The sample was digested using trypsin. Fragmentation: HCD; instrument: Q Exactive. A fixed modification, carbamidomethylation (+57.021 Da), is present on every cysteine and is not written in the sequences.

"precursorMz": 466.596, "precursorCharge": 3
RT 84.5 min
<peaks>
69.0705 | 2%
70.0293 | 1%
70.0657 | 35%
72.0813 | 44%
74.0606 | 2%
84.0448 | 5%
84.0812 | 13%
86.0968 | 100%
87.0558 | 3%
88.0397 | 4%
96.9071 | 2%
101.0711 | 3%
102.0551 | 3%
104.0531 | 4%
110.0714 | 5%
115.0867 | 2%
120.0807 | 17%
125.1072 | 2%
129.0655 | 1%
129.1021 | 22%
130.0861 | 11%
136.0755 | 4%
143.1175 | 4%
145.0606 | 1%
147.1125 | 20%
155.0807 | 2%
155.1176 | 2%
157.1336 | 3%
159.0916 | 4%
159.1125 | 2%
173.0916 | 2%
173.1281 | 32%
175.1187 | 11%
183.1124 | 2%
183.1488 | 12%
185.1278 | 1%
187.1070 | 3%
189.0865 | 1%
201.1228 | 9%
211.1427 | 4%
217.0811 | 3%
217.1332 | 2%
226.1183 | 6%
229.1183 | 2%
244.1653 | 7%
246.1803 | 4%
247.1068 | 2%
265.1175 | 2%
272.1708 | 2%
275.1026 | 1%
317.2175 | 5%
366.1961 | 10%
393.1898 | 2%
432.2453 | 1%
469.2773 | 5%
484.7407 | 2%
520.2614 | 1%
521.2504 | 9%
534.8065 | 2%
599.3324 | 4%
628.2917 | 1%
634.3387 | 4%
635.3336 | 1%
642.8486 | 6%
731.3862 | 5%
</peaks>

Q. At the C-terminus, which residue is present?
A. K, lysine.

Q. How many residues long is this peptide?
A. Length: 13 residues.

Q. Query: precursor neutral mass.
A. Computed: 1396.766 Da. Method: (m/z − 1.00728) × 3.

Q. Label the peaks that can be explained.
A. 86.10 -> immonium L/I, 72.08 -> immonium V, 70.07 -> immonium P, 173.13 -> a2+, 129.10 -> y1-H2O+, 147.11 -> y1+, 84.08 -> immonium K-NH3, 130.09 -> y1-NH3+, 201.12 -> b2+, 642.85 -> y12++, 84.04 -> immonium E-H2O, 317.22 -> y3+, 246.18 -> y2+, 599.33 -> y11++, 88.04 -> immonium D, 634.34 -> y12-NH3++, 87.06 -> immonium N, 102.06 -> immonium E, 217.08 -> int SE, 159.11 -> y3++, 183.11 -> b2-H2O+, 74.06 -> y1++, 534.81 -> y10++, 229.12 -> int LD, 189.09 -> int SE-CO, 432.25 -> y4+

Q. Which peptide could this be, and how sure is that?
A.
1) ISEGRPNVLDAVK, near certain, 99%